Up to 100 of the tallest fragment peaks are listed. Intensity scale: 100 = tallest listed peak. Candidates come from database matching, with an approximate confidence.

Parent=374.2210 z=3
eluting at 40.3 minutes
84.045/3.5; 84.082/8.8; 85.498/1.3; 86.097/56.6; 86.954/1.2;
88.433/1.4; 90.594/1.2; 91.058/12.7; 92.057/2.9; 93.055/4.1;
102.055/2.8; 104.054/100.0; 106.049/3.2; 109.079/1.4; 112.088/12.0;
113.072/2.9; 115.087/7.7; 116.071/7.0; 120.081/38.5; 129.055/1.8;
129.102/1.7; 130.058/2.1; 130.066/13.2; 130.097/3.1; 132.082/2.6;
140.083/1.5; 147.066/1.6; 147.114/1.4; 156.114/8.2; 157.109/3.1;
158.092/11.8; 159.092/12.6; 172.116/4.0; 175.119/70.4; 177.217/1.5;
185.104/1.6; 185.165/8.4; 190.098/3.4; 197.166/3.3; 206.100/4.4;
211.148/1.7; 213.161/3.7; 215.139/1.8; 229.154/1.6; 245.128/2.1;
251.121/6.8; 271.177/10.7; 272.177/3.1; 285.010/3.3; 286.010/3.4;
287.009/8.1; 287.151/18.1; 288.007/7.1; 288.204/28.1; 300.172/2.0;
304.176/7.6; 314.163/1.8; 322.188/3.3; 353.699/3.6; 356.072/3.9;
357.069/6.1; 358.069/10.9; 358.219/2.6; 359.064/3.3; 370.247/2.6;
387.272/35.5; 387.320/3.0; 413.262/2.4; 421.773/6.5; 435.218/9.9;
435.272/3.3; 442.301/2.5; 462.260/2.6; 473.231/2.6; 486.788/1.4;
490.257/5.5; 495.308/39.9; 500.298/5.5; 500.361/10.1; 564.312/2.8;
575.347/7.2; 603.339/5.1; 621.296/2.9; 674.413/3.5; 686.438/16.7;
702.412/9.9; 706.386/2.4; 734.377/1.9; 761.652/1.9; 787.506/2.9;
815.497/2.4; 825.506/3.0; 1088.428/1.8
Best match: MFRWLVLR
Match confidence: confident, 99%
Mods: none
Theoretical neutral mass: 1119.6375 Da
Matched intensity: 67%
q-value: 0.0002
Source protein: Myosin-9 (MYH9, P35579)
Organism: Homo sapiens
Ions assigned: Imm-L/I (86.10), Imm-M (104.05), Imm-R-NH3 (112.09), Imm-F (120.08), y1-H2O (157.11), y1-NH3 (158.09), Imm-W (159.09), y1 (175.12), internal-LV-CO (185.17), internal-LV (213.16), a2 (251.12), y2-NH3 (271.18), internal-WL-CO (272.18), y2 (288.20), internal-WL (300.17), internal-FR (304.18), y3-NH3 (370.25), y3 (387.27), y6-NH3^2 (413.26), y6^2 (421.77), b3 (435.22), internal-FRW (490.26), y7^2 (495.31), y4 (500.36), internal-FRWL (603.34), b4 (621.30), y5 (686.44), a5 (706.39), b5 (734.38), y6-NH3 (825.51)

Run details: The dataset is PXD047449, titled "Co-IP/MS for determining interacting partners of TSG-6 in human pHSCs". Derived from Homo sapiens. Cleaved with trypsin. The instrument in this experiment was Orbitrap Fusion; ions were fragmented by HCD.